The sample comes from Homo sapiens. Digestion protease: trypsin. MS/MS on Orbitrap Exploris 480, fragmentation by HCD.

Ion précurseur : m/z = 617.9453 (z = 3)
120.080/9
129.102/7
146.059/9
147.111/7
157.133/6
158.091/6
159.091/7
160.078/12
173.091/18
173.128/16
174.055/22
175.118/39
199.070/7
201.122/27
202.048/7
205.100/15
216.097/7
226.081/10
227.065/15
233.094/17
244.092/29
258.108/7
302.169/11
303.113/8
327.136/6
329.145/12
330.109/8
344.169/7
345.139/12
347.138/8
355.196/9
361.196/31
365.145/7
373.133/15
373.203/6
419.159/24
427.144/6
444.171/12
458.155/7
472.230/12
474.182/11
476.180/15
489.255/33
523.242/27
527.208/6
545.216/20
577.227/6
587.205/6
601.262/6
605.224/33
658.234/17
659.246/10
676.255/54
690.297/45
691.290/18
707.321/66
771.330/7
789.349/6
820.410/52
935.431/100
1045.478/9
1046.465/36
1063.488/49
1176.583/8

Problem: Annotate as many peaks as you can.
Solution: 175.12 -> y_1, 361.20 -> y_2, 489.26 -> y_3, 707.32 -> y_4, 820.41 -> y_5, 935.43 -> y_6, 1063.49 -> y_7, 1176.58 -> y_8, 233.09 -> b_2, 476.18 -> b_4, 605.22 -> b_5, 676.26 -> b_6, 789.35 -> b_7, 158.09 -> y_1-NH3, 344.17 -> y_2-NH3, 472.23 -> y_3-NH3, 690.30 -> y_4-NH3, 1045.48 -> y_7-H2O, 1046.47 -> y_7-NH3, 523.24 -> y_7-H2O²⁺, 330.11 -> b_3-H2O, 587.21 -> b_5-H2O, 771.33 -> b_7-H2O, 205.10 -> a_2, 577.23 -> a_5, 216.10 -> int DQ-CO, 244.09 -> int DQ, 258.11 -> int QE, 329.15 -> int QEA, 345.14 -> int TDQ, 373.13 -> int DQE, 444.17 -> int DQEA, 474.18 -> int TDQE, 159.09 -> imm. W

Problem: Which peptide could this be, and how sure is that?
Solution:
#1 MTDQEAIQDLW[Dioxidation]QWR 90%

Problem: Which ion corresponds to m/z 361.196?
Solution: The annotation at m/z 361.196 is y_2, which stands for the last 2 residues (WR), charge 1+.

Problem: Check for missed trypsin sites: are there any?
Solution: None.

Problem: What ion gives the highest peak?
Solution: For m/z 935.431, the assignment is y_6: the last 6 residues (DLWQWR), charge 1+.

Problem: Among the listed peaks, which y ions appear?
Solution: y1, y2, y3, y4, y5, y6, y7 and y8.